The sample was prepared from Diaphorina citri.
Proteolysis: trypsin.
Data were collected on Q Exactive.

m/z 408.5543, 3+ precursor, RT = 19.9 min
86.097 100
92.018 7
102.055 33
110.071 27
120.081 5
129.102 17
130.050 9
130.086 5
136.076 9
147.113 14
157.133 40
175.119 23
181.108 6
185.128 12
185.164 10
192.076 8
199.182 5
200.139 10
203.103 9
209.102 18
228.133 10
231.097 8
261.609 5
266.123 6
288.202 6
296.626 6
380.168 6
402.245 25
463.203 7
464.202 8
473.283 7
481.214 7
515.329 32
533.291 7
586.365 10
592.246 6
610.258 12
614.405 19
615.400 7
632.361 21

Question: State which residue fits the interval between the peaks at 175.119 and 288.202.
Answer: A gap of 113.083 fits leucine or isoleucine (L/I), residue mass 113.084.

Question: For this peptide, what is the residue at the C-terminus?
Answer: Arginine, i.e. R.

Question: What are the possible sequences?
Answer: AHGNTEVLNIR
Probability correct: 0.99

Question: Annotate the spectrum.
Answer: Imm-L/I (86.097) | Imm-E (102.055) | Imm-H (110.071) | y1 (175.119) | a2 (181.108) | internal LN-CO (200.139) | internal TE-CO (203.103) | b2 (209.102) | internal LN (228.133) | internal TE (231.097) | b3 (266.123) | y2 (288.202) | b6-H2O^2 (296.626) | b4 (380.168) | y3 (402.245) | b5-H2O (463.203) | b5 (481.214) | y4 (515.329) | b6-H2O (592.246) | b6 (610.258) | y5 (614.405)